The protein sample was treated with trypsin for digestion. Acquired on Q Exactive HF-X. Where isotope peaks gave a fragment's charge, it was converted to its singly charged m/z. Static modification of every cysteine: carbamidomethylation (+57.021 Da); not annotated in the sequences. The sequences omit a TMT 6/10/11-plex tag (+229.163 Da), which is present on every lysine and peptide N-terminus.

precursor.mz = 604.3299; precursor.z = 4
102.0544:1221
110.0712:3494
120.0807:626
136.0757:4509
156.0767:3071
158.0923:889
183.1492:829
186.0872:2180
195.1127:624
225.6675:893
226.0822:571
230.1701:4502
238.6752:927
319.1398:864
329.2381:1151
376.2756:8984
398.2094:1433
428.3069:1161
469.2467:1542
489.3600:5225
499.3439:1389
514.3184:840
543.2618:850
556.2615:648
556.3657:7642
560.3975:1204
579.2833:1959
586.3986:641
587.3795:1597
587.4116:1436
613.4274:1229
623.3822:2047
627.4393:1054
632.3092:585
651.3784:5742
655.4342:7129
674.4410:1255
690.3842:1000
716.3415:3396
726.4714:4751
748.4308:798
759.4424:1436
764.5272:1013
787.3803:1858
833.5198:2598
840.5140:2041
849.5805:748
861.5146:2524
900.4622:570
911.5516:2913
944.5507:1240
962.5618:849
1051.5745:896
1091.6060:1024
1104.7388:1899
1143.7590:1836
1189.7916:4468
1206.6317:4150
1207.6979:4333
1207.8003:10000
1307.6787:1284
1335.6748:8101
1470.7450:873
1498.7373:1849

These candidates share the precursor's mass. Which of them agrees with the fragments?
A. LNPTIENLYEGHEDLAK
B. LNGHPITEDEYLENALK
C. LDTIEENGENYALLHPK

It's B: LNGHPITEDEYLENALK. Matches (b and y ions) = 2 for A, 13 for B and 1 for C.

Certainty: 99%
Peak identities:
m/z 102.0544: immonium E
m/z 110.0712: immonium H
m/z 136.0757: immonium Y
m/z 230.1701: whole tag
m/z 376.2756: y1
m/z 489.3600: y2
m/z 514.3184: b3
m/z 556.2615: internal PITED
m/z 560.3975: y3
m/z 623.3822: a4
m/z 651.3784: b4
m/z 674.4410: y4
m/z 748.4308: b5
m/z 833.5198: a6
m/z 861.5146: b6
m/z 944.5507: b7-H2O
m/z 962.5618: b7
m/z 1091.6060: b8
m/z 1206.6317: b9
m/z 1307.6787: a10
m/z 1335.6748: b10
m/z 1470.7450: a11
m/z 1498.7373: b11